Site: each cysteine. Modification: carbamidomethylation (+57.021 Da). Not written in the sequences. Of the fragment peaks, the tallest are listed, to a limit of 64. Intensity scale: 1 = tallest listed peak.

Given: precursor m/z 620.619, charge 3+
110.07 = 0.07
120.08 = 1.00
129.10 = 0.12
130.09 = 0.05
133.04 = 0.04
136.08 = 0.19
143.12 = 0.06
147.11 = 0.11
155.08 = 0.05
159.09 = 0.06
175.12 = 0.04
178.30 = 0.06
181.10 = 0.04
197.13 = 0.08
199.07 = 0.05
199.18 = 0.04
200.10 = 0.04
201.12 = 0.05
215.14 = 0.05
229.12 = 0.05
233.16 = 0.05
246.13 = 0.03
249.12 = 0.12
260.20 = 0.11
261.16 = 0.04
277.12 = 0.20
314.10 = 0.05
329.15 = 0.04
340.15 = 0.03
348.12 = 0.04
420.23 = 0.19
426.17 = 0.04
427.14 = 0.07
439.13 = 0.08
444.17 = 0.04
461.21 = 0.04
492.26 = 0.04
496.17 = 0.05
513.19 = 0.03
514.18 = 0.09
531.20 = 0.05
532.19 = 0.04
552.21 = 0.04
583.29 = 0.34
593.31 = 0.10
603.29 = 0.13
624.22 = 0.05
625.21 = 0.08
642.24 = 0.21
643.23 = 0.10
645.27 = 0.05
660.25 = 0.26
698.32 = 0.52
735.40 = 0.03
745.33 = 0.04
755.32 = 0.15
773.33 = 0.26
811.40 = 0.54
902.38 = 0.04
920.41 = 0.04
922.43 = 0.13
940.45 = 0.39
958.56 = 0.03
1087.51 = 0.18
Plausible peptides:
- QAEDSELFELDYCLK - very strong
PTMs: only the fixed ones | Calculated mass: 1858.8295 Da | Bond coverage: 12 of 14 | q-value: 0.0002
Fragment ions:
147.11: y(1)
260.20: y(2)
420.23: y(3)
583.29: y(4)
698.32: y(5)
811.40: y(6)
940.45: y(7)
1087.51: y(8)
200.10: b(2)
329.15: b(3)
444.17: b(4)
660.25: b(6)
773.33: b(7)
920.41: b(8)
129.10: y(1)-H2O
130.09: y(1)-NH3
922.43: y(7)-H2O
426.17: b(4)-H2O
513.19: b(5)-H2O
514.18: b(5)-NH3
642.24: b(6)-H2O
755.32: b(7)-H2O
902.38: b(8)-H2O
745.33: a(7)
201.12: int(LD-CO)
229.12: int(LD)
233.16: int(LF-CO)
249.12: int(FE-CO)
261.16: int(LF)
277.12: int(FE)
439.13: int(DYC)
552.21: int(LDYC)
120.08: imm. F
133.04: imm. C(cam)
136.08: imm. Y

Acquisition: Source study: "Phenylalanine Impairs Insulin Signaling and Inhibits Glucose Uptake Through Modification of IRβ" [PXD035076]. The sample is from Homo sapiens. Recorded for this sample: strain: HepG2; material: cells; genotype: ectopic expression of FLAG-tagged insulin receptor; extract: anti-FLAG immunoprecipitation of insulin receptor, on-bead trypsin digest. The protease here was trypsin. Measured on Orbitrap Fusion Lumos (HCD).